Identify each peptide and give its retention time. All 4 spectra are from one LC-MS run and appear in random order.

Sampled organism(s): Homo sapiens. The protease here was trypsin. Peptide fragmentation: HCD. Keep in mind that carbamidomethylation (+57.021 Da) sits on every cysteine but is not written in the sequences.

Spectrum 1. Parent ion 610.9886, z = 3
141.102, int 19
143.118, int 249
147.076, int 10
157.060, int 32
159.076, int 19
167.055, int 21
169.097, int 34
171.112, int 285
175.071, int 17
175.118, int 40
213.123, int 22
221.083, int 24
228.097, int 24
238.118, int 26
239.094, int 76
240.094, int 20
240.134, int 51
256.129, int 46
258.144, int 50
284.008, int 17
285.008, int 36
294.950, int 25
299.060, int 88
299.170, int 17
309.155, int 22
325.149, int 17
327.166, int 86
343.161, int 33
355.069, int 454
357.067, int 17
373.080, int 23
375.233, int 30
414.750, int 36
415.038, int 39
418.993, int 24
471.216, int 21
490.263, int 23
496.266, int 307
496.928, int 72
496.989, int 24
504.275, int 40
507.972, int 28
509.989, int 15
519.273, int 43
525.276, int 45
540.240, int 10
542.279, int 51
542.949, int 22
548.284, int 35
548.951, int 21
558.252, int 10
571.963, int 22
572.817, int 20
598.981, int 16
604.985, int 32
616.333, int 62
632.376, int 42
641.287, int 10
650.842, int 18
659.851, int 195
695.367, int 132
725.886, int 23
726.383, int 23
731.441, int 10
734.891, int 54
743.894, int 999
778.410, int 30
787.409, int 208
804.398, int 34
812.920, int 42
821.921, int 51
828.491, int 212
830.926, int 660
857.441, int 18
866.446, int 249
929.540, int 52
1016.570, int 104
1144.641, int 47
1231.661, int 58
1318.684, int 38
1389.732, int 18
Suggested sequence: VASSPASSQSTPVKETVR
Est. probability: 0.99
Not ruled out: n/a
Explained peaks: 141.102 is internal-PA-CO, 143.118 is a2, 147.076 is internal-SS-CO, 157.060 is internal-SS-H2O, 159.076 is internal-AS, 169.097 is internal-PA, 171.112 is b2, 175.071 is internal-SS, 175.118 is y1, 238.118 is internal-SPA-H2O, 240.134 is b3-H2O, 256.129 is internal-SPA, 258.144 is b3, 327.166 is b4-H2O, 343.161 is internal-ASSP, 375.233 is y3, 414.750 is y7^2, 471.216 is internal-PASSQ, 504.275 is y4, 525.276 is y15^3, 558.252 is internal-PASSQS, 572.817 is y10^2, 604.985 is precursor-H2O^3, 616.333 is y11^2, 632.376 is y5, 650.842 is y12-H2O^2, 659.851 is y12^2, 695.367 is y13^2, 731.441 is y6, 734.891 is y14-H2O^2, 743.894 is y14^2, 778.410 is y15-H2O^2, 787.409 is y15^2, 821.921 is y16-H2O^2, 828.491 is y7, 830.926 is y16^2, 857.441 is y17-H2O^2, 866.446 is y17^2, 929.540 is y8, 1016.570 is y9, 1144.641 is y10, 1231.661 is y11, 1318.684 is y12, 1389.732 is y13
Recorded at 25.4 min

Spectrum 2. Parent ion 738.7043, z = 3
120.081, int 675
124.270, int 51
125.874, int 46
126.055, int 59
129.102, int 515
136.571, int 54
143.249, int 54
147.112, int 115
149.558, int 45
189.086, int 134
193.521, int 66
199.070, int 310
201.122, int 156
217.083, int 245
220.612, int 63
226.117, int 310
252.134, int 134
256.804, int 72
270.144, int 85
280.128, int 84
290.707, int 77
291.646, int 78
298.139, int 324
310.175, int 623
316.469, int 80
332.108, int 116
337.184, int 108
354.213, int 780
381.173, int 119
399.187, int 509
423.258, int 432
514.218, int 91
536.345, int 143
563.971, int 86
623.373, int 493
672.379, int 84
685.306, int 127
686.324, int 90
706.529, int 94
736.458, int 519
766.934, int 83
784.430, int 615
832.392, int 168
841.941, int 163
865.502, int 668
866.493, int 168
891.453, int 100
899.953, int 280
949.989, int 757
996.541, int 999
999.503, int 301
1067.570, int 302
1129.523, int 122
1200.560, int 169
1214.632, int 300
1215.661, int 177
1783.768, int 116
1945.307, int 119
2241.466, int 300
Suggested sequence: ESVTDDPQKFAMELSIIYK
Est. probability: 0.99
Not ruled out: n/a
Explained peaks: 120.081 is immonium F, 129.102 is y1-H2O, 147.112 is y1, 189.086 is a2, 199.070 is b2-H2O, 201.122 is internal-VT, 217.083 is b2, 226.117 is internal-PQ, 298.139 is b3-H2O, 310.175 is y2, 332.108 is internal-TDD, 354.213 is internal-PQK, 399.187 is b4-H2O, 423.258 is y3, 514.218 is b5-H2O, 536.345 is y4, 623.373 is y5, 736.458 is y6, 784.430 is y13^2, 841.941 is y14^2, 865.502 is y7, 949.989 is y16^2, 996.541 is y8, 999.503 is y17^2, 1067.570 is y9, 1129.523 is b10-H2O, 1200.560 is b11-H2O, 1214.632 is y10
Recorded at 50.6 min

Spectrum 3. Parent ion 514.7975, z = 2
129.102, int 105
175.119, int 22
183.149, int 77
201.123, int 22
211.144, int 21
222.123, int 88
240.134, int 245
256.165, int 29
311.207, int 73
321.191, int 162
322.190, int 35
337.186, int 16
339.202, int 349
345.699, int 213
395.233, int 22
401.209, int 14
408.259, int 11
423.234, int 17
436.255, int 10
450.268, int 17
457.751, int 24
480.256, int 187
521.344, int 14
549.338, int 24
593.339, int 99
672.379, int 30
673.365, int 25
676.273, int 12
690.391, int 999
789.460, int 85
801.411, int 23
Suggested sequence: (pyro)-QKVPLGTFR
Est. probability: 0.99
Not ruled out: n/a
Explained peaks: 175.119 is y1, 183.149 is internal-PL-CO, 211.144 is internal-PL, 222.123 is b2-H2O, 240.134 is b2, 311.207 is a3, 321.191 is b3-H2O, 322.190 is y2, 337.186 is y6-NH3^2, 339.202 is b3, 345.699 is y6^2, 395.233 is y7^2, 408.259 is a4, 423.234 is y3, 436.255 is b4, 480.256 is y4, 521.344 is a5, 549.338 is b5, 593.339 is y5, 672.379 is y6-H2O, 673.365 is y6-NH3, 690.391 is y6, 789.460 is y7
Recorded at 36.5 min

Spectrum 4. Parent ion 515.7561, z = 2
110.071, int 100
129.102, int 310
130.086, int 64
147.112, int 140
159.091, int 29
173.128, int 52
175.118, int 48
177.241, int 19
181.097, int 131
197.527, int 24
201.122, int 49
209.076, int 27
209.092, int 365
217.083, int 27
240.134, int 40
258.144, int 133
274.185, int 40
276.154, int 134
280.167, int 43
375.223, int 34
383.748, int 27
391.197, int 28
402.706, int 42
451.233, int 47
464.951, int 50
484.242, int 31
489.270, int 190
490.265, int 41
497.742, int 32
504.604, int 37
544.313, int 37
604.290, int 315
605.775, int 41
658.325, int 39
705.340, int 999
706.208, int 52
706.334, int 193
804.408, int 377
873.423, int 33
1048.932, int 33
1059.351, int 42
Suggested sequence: EPVTDNVEK
Est. probability: 0.99
Not ruled out: n/a
Explained peaks: 129.102 is y1-H2O, 130.086 is y1-NH3, 147.112 is y1, 173.128 is internal-VT-CO, 201.122 is internal-VT, 209.092 is b2-H2O, 217.083 is internal-TD, 258.144 is y2-H2O, 276.154 is y2, 375.223 is y3, 402.706 is y7^2, 451.233 is y8^2, 489.270 is y4, 604.290 is y5, 705.340 is y6, 804.408 is y7
Recorded at 23.2 min